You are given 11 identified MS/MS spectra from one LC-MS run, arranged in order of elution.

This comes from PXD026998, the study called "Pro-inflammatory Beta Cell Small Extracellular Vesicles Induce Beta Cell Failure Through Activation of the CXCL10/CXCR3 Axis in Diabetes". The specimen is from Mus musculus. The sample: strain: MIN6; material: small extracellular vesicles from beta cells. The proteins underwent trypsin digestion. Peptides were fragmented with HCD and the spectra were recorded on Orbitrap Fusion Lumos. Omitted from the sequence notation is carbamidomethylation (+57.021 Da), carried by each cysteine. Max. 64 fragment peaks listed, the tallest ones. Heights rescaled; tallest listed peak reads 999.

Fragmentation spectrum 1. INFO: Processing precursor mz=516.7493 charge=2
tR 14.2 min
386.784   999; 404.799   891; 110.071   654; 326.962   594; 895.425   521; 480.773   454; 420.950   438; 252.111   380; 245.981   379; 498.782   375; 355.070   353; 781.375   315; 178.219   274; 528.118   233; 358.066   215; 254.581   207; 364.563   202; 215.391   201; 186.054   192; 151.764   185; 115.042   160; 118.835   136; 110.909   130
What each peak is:
781.38 y7
895.43 y8
252.11 b2
110.07 immonium H
Top candidate: HNFSGSQQK (0.90)
Protein: Zinc finger ZZ-type and EF-hand domain-containing protein 1 (Zzef1, Q5SSH7)
Precursor neutral mass: 1031.484 Da

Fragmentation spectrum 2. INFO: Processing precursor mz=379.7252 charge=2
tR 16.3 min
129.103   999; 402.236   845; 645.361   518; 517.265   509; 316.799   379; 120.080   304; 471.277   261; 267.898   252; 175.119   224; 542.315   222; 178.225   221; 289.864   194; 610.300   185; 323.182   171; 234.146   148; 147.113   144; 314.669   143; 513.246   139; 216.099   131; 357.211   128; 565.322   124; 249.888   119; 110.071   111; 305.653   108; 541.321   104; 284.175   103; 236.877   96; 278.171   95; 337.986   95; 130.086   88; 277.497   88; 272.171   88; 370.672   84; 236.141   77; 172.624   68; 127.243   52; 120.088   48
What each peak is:
147.11 y1
234.15 y2
402.24 y4
517.27 y5
645.36 y6
323.18 y6^2+
357.21 b3
129.10 y1-H2O
130.09 y1-NH3
314.67 y6-NH3^2+
Top candidate: IKDPASK (0.95)
Protein: Lysosomal alpha-glucosidase (Gaa, P70699)
Precursor neutral mass: 757.436 Da

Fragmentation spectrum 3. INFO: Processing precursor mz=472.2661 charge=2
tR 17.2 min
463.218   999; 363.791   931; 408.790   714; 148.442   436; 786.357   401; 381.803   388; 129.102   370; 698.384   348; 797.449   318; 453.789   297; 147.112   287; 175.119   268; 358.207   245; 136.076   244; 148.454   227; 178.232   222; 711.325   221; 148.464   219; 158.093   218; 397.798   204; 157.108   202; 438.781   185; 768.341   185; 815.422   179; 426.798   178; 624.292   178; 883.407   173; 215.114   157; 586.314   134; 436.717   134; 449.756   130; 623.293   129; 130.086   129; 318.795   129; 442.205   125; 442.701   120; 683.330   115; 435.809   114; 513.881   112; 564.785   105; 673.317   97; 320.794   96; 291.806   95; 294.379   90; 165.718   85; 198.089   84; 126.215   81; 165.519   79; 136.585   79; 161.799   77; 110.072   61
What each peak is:
147.11 y1
815.42 y7
358.21 b3
586.31 b5
129.10 y1-H2O
130.09 y1-NH3
Top candidate: KQTDIPNK (0.90)
Protein: E3 ubiquitin-protein ligase NEDD4 (Nedd4, P46935)
Precursor neutral mass: 942.518 Da

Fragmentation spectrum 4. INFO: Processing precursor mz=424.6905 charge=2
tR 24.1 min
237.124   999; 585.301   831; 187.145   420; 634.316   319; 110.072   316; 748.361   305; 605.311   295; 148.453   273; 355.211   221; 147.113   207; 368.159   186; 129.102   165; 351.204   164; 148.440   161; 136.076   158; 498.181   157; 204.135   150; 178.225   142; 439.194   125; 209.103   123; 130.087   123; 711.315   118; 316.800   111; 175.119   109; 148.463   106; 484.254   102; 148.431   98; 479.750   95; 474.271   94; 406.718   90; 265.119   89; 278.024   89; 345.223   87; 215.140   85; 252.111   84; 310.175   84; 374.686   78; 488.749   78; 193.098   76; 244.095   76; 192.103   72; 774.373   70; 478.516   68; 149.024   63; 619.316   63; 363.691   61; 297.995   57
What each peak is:
147.11 y1
204.14 y2
351.20 y3
711.32 y6
252.11 b2
498.18 b4
129.10 y1-H2O
130.09 y1-NH3
110.07 immonium H
Top candidate: HNMDFGK (0.98)
Protein: C-Maf-inducing protein (Cmip, Q9D486)
Precursor neutral mass: 847.366 Da

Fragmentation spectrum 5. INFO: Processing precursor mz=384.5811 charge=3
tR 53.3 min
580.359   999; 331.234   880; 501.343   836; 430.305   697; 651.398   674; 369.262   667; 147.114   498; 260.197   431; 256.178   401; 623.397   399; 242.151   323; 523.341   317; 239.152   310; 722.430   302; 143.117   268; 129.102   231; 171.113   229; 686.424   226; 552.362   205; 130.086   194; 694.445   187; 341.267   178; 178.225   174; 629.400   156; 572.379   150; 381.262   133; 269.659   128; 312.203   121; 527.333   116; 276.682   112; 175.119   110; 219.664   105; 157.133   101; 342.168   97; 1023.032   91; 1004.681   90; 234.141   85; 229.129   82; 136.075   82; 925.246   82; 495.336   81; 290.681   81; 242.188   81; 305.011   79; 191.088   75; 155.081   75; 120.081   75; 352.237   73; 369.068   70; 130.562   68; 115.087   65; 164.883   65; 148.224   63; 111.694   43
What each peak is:
147.11 y1
260.20 y2
331.23 y3
430.31 y4
501.34 y5
572.38 y6
629.40 y7
686.42 y8
256.18 b2
369.26 b3
523.34 b5
580.36 b6
290.68 b6^2+
651.40 b7
722.43 b8
129.10 y1-H2O
130.09 y1-NH3
242.19 y2-H2O
239.15 b2-NH3
120.08 b2-NH3^2+
352.24 b3-NH3
341.27 a3
552.36 a6
623.40 a7
143.12 AV-CO internal
155.08 PG internal
171.11 AV internal
242.15 AAV internal
Top candidate: VRLPGGAAVALK (0.99)
Protein: Extracellular tyrosine-protein kinase PKDCC (Pkdcc, Q5RJI4)
Precursor neutral mass: 1150.721 Da

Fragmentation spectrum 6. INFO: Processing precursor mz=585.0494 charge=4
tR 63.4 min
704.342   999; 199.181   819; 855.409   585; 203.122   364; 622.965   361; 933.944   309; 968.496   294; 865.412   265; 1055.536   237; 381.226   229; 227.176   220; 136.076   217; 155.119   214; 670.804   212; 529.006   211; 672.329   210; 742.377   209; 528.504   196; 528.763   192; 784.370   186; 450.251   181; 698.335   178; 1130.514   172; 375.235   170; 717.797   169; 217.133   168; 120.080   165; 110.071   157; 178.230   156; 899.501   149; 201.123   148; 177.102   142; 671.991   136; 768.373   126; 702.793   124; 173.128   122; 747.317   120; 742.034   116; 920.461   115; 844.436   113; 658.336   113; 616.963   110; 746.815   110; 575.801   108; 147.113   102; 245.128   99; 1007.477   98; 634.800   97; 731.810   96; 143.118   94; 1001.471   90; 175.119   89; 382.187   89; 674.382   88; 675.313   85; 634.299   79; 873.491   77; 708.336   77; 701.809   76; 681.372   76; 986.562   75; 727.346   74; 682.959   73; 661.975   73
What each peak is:
147.11 y1
381.23 y3
658.34 y5
1001.47 y8
1130.51 y9
634.30 y10^2+
865.41 y14^2+
933.94 y15^2+
622.97 y15^3+
1007.48 y16^2+
671.99 y16^3+
704.34 y17^3+
528.50 y17^4+
742.03 y18^3+
227.18 b2
199.18 a2
217.13 PF-CO internal
245.13 PF internal
382.19 PFH internal
681.37 PFHSVI internal
110.07 immonium H
120.08 immonium F
136.08 immonium Y
634.80 y10^2+ 13C
672.33 y16^3+ 13C
Top candidate: ILPFHSVIYHEDDINYPHK (0.99)
Protein: Disintegrin and metalloproteinase domain-containing protein 10 (Adam10, O35598)
Precursor neutral mass: 2336.168 Da

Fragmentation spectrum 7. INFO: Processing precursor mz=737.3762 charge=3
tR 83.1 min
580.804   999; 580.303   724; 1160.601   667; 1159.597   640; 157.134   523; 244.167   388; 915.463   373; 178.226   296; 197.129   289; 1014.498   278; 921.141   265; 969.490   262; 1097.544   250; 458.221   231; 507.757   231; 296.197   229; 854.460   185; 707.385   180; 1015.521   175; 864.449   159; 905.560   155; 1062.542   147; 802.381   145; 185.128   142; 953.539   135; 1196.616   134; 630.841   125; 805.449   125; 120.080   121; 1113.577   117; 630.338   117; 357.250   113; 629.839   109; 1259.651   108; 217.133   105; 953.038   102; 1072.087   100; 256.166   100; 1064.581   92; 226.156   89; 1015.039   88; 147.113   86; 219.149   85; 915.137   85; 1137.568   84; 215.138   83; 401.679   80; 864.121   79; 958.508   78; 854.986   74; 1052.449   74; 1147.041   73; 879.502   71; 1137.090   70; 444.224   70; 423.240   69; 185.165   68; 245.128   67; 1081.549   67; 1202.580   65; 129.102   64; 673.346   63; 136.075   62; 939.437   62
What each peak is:
423.24 y3
707.39 y6
854.46 y7
969.49 y8
1097.54 y9
1196.62 y10
401.68 b6^2+
458.22 b7^2+
1014.50 b8
507.76 b8^2+
1113.58 b9
120.08 immonium F
136.08 immonium Y
Top candidate: HRYEDTLVVQDFGNIFTR (0.90)
Protein: Lysosomal protective protein (Ctsa, P16675)
Precursor neutral mass: 2209.107 Da

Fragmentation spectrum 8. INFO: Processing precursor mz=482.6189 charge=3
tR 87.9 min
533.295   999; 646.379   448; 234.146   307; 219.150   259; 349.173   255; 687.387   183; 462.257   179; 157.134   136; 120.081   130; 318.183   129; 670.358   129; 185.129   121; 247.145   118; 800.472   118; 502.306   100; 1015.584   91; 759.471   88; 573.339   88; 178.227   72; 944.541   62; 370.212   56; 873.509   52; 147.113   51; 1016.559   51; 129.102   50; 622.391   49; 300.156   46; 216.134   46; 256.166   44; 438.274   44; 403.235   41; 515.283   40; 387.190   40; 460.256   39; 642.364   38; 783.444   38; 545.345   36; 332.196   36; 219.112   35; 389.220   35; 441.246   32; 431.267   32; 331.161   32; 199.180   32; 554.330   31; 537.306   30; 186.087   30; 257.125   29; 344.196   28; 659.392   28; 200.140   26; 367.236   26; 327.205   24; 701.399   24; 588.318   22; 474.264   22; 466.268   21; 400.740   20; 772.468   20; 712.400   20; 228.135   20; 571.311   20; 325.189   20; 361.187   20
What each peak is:
147.11 y1
234.15 y2
349.17 y3
462.26 y4
533.30 y5
646.38 y6
759.47 y7
873.51 y8
944.54 y9
1015.58 y10
247.15 b2
318.18 b3
431.27 b4
502.31 b5
573.34 b6
687.39 b7
800.47 b8
129.10 y1-H2O
216.13 y2-H2O
331.16 y3-H2O
515.28 y5-H2O
670.36 b7-NH3
783.44 b8-NH3
219.15 a2
545.35 a6
659.39 a7
157.13 AL-CO internal
185.13 AL internal
186.09 AN internal
200.14 NL-CO internal
219.11 FA internal
228.14 NL internal
256.17 ALA internal
257.13 AAN internal
300.16 AID internal
327.21 ALAA internal
332.20 FAL internal
370.21 LAAN internal
387.19 AIDS internal
403.24 FALA internal
120.08 immonium F
Top candidate: VFALAANLIAIDSK (0.99)
Protein: Complement C3 (C3, Q2UVX4)
Precursor neutral mass: 1444.835 Da

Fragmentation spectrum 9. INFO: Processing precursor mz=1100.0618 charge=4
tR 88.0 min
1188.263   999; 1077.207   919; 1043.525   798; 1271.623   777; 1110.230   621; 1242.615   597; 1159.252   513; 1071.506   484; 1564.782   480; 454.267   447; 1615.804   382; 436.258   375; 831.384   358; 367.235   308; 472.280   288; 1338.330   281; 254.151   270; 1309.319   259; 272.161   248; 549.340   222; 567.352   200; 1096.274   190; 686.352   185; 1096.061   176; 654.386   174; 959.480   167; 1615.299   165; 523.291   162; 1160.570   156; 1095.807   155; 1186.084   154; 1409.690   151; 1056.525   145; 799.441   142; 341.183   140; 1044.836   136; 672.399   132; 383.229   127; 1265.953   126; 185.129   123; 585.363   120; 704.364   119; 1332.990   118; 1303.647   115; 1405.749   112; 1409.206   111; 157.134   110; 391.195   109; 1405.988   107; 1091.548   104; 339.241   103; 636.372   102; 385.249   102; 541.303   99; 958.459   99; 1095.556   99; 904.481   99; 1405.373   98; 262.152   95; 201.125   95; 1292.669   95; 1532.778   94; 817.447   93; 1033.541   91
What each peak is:
262.15 y2
391.20 y3
831.38 y7
959.48 y8
958.46 y17^2+
1071.51 y19^2+
1186.08 y21^2+
1242.62 y22^2+
1409.21 y25^2+
1564.78 y28^2+
1043.53 y28^3+
1615.30 y29^2+
1077.21 y29^3+
1110.23 y30^3+
1159.25 y31^3+
1188.26 y32^3+
1271.62 y34^3+
1309.32 y35^3+
1338.33 y36^3+
185.13 b2
272.16 b3
385.25 b4
472.28 b5
585.36 b6
672.40 b7
1532.78 y28-CH4SO^2+
254.15 b3-H2O
367.24 b4-H2O
454.27 b5-H2O
567.35 b6-H2O
654.39 b7-H2O
817.45 b8-H2O
904.48 b9-H2O
157.13 a2
1095.56 parent-H2O^4+
1095.81 parent-NH3^4+
201.13 LS internal
1096.06 parent-NH3^4+ 13C
1615.80 y29^2+ 13C
Top candidate: ALSLSLSYSFVTPLTSM[Oxidation]VITKPEGQEQSQVAEKPVEDESR (0.99)
Protein: Inter-alpha-trypsin inhibitor heavy chain H4 (ITIH4, Q3T052)
Precursor neutral mass: 4396.218 Da

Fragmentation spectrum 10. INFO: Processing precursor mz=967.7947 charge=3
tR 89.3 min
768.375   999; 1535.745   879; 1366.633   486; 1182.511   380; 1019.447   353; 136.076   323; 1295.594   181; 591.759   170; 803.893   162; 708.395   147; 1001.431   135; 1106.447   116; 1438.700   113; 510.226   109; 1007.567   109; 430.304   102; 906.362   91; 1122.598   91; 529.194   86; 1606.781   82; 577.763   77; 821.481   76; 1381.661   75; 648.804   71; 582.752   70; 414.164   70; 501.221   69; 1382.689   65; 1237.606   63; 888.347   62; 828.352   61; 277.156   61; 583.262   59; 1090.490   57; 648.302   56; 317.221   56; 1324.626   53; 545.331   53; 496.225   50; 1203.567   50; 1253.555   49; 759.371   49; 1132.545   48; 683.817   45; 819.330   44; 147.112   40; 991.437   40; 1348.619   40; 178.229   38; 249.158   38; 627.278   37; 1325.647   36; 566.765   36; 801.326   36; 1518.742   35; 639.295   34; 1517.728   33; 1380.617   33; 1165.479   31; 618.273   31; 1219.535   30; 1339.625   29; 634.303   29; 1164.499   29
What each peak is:
147.11 y1
317.22 y3
430.30 y4
545.33 y5
708.40 y6
821.48 y7
1007.57 y8
1237.61 y10
1381.66 y12
1438.70 y13
1535.75 y14
768.38 y14^2+
1606.78 y15
803.89 y15^2+
819.33 b8
906.36 b9
1019.45 b10
510.23 b10^2+
1182.51 b11
591.76 b11^2+
1295.59 b12
648.30 b12^2+
1366.63 b13
683.82 b13^2+
1517.73 y14-H2O
759.37 y14-H2O^2+
801.33 b8-H2O
888.35 b9-H2O
1001.43 b10-H2O
501.22 b10-H2O^2+
1164.50 b11-H2O
582.75 b11-H2O^2+
639.30 b12-H2O^2+
1348.62 b13-H2O
249.16 LY-CO internal
277.16 LY internal
414.16 PGGSD internal
529.19 PGGSDD internal
136.08 immonium Y
648.80 b12^2+ 13C
1518.74 y14-H2O 13C
Top candidate: YTHGSGSESLYLAPGGSDDWIYDLGIK (0.99)
Protein: Carboxypeptidase B2 (Cpb2, Q9JHH6)
Precursor neutral mass: 2900.362 Da

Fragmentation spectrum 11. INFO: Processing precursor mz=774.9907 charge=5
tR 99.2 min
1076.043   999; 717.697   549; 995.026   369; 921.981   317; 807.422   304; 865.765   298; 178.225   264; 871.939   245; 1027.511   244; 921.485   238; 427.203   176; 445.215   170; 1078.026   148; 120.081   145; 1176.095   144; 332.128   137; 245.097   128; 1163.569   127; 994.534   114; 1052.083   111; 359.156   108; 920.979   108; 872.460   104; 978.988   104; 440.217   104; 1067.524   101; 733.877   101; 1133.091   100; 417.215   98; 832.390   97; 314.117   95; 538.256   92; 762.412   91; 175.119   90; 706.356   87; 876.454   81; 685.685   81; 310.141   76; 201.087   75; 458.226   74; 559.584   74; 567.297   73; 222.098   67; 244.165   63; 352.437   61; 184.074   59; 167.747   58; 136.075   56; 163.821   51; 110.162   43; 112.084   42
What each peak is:
175.12 y1
733.88 y11^2+
807.42 y12^2+
871.94 y13^2+
921.49 y14^2+
978.99 y15^2+
1027.51 y16^2+
1076.04 y17^2+
717.70 y17^3+
1176.10 y19^2+
865.77 y21^3+
359.16 b4
458.23 b5
1163.57 b12
1067.52 y17-NH3^2+
440.22 b5-H2O
832.39 b9-H2O
201.09 EA internal
245.10 PM[Oxidation] internal
310.14 PPD internal
314.12 PM[Oxidation]S-H2O internal
332.13 PM[Oxidation]S internal
445.22 IPM[Oxidation]S internal
538.26 PPDVE internal
120.08 immonium F
136.08 immonium Y
921.98 y14^2+ 13C
Top candidate: GTEAVGSTFLEAIPM[Oxidation]SLPPDVEFNRPFLCILYDR (0.90)
Protein: Alpha-1-antiproteinase (SERPINA1, P34955)
Precursor neutral mass: 3869.917 Da